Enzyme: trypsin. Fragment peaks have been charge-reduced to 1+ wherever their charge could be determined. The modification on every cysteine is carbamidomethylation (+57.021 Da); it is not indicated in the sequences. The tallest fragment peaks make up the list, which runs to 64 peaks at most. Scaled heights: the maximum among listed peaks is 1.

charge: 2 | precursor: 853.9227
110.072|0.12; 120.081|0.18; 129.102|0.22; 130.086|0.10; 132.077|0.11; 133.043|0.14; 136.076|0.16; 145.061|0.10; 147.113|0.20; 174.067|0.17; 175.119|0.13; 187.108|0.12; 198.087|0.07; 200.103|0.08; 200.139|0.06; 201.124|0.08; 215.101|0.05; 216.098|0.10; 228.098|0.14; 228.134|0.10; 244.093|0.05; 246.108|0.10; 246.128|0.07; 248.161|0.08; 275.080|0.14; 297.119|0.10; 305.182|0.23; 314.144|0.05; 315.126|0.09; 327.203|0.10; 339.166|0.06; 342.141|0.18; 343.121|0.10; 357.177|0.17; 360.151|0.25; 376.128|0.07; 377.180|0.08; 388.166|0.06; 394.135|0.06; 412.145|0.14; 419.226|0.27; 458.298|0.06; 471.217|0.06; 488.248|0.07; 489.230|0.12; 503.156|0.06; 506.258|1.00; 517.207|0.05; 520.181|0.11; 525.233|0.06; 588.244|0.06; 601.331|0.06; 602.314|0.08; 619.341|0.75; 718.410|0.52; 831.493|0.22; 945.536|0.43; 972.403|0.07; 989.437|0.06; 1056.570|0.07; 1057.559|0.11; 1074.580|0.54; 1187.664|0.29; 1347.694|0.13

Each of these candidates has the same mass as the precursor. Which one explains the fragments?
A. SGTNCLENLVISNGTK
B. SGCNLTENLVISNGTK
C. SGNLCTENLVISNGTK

A (SGTNCLENLVISNGTK). Matched b and y ions by option: 17 for A, 12 for B and 12 for C.

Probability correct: 99%
Matched peaks: {"y1-H2O+": 129.102, "y1-NH3+": 130.086, "immonium C(cam)": 133.043, "b2+": 145.061, "y1+": 147.113, "internal TN-H2O": 198.087, "internal NL-CO": 200.139, "internal IS": 201.124, "internal TN": 216.098, "b3-H2O+": 228.098, "internal NL": 228.134, "internal EN": 244.093, "b3+": 246.108, "y2+": 248.161, "internal NC": 275.080, "y3+": 305.182, "internal NLV": 327.203, "internal LEN-H2O": 339.166, "b4-H2O+": 342.141, "internal LEN": 357.177, "b4+": 360.151, "internal TNC": 376.128, "internal NCL": 388.166, "y4+": 419.226, "y5-H2O+": 488.248, "y5-NH3+": 489.230, "b5-NH3+": 503.156, "y5+": 506.258, "internal NCLE": 517.207, "b5+": 520.181, "y6-H2O+": 601.331, "y6-NH3+": 602.314, "y6+": 619.341, "y7+": 718.410, "y8+": 831.493, "y9+": 945.536, "b9-NH3+": 972.403, "b9+": 989.437, "y10-H2O+": 1056.570, "y10-NH3+": 1057.559, "y10+": 1074.580, "y11+": 1187.664, "y12+": 1347.694}